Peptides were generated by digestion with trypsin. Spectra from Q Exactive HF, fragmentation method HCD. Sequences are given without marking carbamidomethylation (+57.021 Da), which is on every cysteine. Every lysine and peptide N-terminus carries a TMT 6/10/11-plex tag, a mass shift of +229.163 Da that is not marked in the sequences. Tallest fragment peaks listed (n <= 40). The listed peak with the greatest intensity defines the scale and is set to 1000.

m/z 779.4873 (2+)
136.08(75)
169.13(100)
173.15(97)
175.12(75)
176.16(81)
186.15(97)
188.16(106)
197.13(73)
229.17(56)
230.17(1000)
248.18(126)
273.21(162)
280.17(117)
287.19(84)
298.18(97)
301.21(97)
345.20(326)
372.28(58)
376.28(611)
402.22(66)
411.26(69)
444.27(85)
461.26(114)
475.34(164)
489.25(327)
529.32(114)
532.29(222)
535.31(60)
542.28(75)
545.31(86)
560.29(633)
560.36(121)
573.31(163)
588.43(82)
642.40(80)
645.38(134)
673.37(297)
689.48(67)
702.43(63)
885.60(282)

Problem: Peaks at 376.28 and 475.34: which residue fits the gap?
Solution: The gap comes to 99.06. The residue that fits is valine (V), residue mass 99.07.

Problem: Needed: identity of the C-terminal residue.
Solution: K, lysine.

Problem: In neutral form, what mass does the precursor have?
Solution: (m/z − 1.00728) × 2 = 1556.960 Da.

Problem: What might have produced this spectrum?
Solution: DGSAIPVTLVK
Confidence in the match: 99%

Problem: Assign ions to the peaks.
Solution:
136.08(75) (?)
169.13(100) (PV-28 internal)
173.15(97) (?)
175.12(75) (?)
176.16(81) (?)
186.15(97) (?)
188.16(106) (?)
197.13(73) (PV internal)
229.17(56) (?)
230.17(1000) (cleaved tag)
248.18(126) (?)
273.21(162) (?)
280.17(117) (PVT-18 internal)
287.19(84) (?)
298.18(97) (PVT internal)
301.21(97) (?)
345.20(326) (b1)
372.28(58) (?)
376.28(611) (y1)
402.22(66) (b2)
411.26(69) (IPVT internal)
444.27(85) (?)
461.26(114) (a3)
475.34(164) (y2)
489.25(327) (b3)
529.32(114) (?)
532.29(222) (a4)
535.31(60) (?)
542.28(75) (b4-18)
545.31(86) (?)
560.29(633) (b4)
560.36(121) (?)
573.31(163) (?)
588.43(82) (y3)
642.40(80) (?)
645.38(134) (a5)
673.37(297) (b5)
689.48(67) (y4)
702.43(63) (?)
885.60(282) (y6)

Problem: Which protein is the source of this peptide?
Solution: Large ribosomal subunit protein uL3c (rpl3, Q4G364), residues 19 to 29.

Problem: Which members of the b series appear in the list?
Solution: b1, b2, b3, b4 and b5.